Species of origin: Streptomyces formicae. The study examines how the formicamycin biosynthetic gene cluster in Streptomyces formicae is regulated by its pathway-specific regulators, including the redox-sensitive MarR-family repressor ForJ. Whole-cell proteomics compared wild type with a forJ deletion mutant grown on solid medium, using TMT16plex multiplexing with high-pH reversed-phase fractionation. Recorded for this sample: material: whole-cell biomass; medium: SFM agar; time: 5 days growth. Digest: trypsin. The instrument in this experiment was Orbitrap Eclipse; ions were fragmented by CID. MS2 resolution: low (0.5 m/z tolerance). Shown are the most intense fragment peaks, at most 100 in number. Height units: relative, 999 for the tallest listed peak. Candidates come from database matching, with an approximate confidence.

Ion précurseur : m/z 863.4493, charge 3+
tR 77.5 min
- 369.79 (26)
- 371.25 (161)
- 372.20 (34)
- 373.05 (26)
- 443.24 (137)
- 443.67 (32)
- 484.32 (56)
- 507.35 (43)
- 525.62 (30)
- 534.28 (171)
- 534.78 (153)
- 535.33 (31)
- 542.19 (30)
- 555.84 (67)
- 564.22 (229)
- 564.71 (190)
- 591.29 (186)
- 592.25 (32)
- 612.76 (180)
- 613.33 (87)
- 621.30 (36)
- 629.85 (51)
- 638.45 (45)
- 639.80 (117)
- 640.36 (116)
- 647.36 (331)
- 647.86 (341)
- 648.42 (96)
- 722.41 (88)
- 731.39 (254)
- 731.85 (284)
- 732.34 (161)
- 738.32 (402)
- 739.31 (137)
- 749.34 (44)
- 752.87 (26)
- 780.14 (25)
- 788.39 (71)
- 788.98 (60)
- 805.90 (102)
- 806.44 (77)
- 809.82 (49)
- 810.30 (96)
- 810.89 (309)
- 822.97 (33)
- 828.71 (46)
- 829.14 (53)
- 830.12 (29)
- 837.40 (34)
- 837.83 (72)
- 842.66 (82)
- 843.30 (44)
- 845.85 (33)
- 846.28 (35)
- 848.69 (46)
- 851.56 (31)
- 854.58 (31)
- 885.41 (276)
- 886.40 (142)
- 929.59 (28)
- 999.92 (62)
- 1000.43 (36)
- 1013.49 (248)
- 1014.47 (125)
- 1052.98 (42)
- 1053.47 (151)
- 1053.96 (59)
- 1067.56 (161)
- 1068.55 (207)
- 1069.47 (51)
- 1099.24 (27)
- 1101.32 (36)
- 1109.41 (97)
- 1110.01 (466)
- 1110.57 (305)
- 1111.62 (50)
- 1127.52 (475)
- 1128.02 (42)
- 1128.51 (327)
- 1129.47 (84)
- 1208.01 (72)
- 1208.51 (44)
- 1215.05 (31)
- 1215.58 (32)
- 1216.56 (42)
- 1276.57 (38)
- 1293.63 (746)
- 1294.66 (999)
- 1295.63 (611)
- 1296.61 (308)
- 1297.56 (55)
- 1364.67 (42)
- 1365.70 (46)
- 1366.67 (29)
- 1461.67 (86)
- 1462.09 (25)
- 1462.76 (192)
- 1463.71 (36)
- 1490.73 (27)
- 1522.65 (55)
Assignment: (tmtpro)-GNDFFQNPAPEPTFTHIPVR
Reliability: near certain, 99%
Chemical formula: C113[13C]7H175N29[15N]2O33; Precursor error: +4.5 ppm; Intensity explained: 46%; Bonds covered: 13 of 19; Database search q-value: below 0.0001; Precursor neutral mass: 2587.326 Da; Stretches of unproven order: G1-D3, P10-E11, T13-F14, P18-R20
Peak assignments:
ion	m/z
y3	371.25
y3 iso1	372.20
b5(2+)	443.24
y4	484.32
y9(2+)	534.28
b7(2+)	564.22
b3	591.29
b3 iso1	592.25
b8(2+)	612.76
y5	621.30
y11(2+)	647.36
y6	722.41
y13(2+)	731.85
b4	738.32
b4 iso1	739.31
y14(2+)	788.39
b12(2+)	810.30
b5	885.41
b5 iso1	886.40
b6	1013.49
b6 iso1	1014.47
b16(2+)	1053.47
y9	1067.56
b17(2+)	1110.01
b7-NH3	1110.57
b7-NH3 iso1	1111.62
b7	1127.52
y11	1293.63
y12	1364.67
y13	1461.67